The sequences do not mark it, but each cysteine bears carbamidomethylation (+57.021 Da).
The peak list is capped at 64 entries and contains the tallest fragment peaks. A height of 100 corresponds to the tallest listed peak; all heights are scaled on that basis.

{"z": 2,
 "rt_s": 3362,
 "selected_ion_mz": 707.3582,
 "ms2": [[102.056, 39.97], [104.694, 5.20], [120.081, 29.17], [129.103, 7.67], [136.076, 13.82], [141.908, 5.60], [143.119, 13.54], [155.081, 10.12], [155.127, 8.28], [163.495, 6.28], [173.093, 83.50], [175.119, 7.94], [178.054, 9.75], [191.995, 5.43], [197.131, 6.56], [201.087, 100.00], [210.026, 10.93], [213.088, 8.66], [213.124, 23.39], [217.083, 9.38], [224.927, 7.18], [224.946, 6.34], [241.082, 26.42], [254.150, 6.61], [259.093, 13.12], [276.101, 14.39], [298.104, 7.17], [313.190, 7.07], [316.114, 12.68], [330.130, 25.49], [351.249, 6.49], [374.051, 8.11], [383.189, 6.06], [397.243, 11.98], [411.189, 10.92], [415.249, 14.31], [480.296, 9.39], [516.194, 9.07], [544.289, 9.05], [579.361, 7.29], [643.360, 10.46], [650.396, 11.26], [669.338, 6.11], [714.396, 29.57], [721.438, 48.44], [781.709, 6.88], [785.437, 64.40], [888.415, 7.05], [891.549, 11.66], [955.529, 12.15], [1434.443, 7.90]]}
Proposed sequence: AEEEGIAAVEM(+15.99)LK(+8.01), probability 0.99
Modifications: oxidation on M11 and a heavy SILAC label on K13; Elemental formula: C53[13C]6H100N12[15N]2O23S; Cleavages seen: 9 of 12; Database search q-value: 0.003; Residues the ladder does not order: A1-E2, E4-G5, M11-L12
Assignments: 155.13 = y1 | 415.25 = y3 | 544.29 = y4 | 643.36 = y5 | 714.40 = y6 | 785.44 = y7 | 201.09 = b2 | 330.13 = b3 | 516.19 = b5 | 351.25 = y3-CH4SO | 579.36 = y5-CH4SO | 650.40 = y6-CH4SO | 721.44 = y7-CH4SO | 173.09 = a2 | 241.08 = internal EE-H2O | 259.09 = internal EE | 298.10 = internal EEG-H2O | 313.19 = internal GIAA | 316.11 = internal EEG | 102.06 = imm(E)

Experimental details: Cleavage enzyme: trypsin. Spectra were recorded on Q Exactive Plus using HCD fragmentation.